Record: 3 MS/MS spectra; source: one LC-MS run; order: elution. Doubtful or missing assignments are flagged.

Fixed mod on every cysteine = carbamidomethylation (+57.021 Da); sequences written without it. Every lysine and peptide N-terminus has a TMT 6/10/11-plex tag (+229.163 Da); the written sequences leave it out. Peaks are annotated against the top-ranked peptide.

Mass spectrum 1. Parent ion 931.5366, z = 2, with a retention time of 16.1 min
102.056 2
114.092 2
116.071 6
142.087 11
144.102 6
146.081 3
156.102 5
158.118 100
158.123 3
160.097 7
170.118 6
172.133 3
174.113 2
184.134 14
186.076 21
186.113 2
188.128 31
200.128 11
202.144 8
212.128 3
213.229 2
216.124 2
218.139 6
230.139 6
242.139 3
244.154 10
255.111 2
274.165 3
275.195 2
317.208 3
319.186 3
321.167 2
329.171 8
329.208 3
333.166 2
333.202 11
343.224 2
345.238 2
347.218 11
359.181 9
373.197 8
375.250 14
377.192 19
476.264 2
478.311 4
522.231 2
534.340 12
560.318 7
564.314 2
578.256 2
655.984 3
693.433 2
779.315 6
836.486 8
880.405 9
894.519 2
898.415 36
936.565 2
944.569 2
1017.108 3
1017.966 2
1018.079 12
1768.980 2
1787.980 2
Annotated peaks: -
Ranked matches: no peptide assigned

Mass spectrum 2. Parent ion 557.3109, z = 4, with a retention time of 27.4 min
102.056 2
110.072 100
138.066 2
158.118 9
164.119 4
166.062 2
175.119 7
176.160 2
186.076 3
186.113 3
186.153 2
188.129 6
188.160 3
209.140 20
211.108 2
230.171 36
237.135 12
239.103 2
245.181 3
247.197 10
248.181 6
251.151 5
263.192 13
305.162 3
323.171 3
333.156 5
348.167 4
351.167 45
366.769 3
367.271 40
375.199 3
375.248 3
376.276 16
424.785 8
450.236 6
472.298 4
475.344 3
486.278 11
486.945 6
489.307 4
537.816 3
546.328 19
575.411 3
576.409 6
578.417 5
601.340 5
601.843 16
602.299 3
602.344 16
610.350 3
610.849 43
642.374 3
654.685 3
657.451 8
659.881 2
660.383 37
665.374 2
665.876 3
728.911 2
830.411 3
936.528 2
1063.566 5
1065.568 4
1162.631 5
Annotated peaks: -
Ranked matches: unassigned

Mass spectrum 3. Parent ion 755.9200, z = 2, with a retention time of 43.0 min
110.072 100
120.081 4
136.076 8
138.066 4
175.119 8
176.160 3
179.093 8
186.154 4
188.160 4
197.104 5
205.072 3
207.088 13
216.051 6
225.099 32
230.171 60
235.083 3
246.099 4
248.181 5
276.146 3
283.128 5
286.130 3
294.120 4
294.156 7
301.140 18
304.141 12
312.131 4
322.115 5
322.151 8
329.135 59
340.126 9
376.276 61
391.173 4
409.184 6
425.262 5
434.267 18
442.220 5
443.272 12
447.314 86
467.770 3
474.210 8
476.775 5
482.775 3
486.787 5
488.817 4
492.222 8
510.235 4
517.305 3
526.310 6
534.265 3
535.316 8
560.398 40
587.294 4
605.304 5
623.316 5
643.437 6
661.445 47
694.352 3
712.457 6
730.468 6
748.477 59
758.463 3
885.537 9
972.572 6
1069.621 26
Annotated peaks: -
Ranked matches: unknown

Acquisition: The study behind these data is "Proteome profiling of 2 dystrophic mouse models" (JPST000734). This one is from Mus musculus. Experimental condition: strain: C57BL/6 background; material: tibialis anterior muscle; health: mixed: healthy and Duchenne muscular dystrophy models; multiplexed genotypes: wild type, mdx, mdx52 (3 mice each); fraction: IEF fraction 42. The digestion used trypsin. For these measurements the instrument was Q Exactive and fragmentation was done by HCD.